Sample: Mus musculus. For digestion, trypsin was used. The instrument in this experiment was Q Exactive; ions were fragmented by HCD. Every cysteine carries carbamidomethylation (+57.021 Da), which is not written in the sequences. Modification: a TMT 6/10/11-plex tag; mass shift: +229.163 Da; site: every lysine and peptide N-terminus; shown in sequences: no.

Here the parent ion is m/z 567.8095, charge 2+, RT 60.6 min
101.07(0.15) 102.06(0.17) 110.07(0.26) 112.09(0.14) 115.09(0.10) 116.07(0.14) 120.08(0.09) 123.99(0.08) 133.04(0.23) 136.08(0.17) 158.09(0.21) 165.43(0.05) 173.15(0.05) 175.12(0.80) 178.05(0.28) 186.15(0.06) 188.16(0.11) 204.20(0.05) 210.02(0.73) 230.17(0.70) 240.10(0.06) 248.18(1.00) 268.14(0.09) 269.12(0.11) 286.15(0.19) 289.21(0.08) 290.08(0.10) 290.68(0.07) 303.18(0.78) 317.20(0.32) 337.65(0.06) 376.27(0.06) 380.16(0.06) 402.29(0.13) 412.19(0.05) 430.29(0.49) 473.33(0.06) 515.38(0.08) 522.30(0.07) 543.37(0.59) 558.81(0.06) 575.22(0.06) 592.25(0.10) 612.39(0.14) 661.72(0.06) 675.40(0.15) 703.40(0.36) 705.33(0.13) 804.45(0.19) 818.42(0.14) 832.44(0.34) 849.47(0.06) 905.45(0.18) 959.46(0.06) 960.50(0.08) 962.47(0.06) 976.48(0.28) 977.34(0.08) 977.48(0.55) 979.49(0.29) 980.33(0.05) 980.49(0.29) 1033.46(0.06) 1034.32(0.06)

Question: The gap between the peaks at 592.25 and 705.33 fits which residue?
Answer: gap=113.08; residue=leucine or isoleucine (L/I); residue mass=113.08

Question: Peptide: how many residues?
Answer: Number of residues: 7.

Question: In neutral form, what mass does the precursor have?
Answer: 1133.604 Da, calculated as (m/z − 1.00728) × 2.

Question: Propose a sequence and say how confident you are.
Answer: SLLCEQR (99%)

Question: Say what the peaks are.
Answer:
101.07: immonium Q
102.06: immonium E
112.09: immonium R-NH3
133.04: immonium C(cam)
158.09: y1-NH3
175.12: y1
230.17: tag ion
286.15: y2-NH3
289.21: a1
303.18: y2
317.20: b1
402.29: a2
430.29: b2
515.38: a3
543.37: b3
558.81: precursor-H2O^2
575.22: y4-NH3
592.25: y4
675.40: a4
703.40: b4
705.33: y5
804.45: a5
818.42: y6
832.44: b5
960.50: b6

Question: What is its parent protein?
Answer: Vacuolar protein sorting-associated protein 33A (Vps33a, Q9D2N9), residues 118 to 124.

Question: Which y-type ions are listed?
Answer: y1, y2, y4, y5 and y6.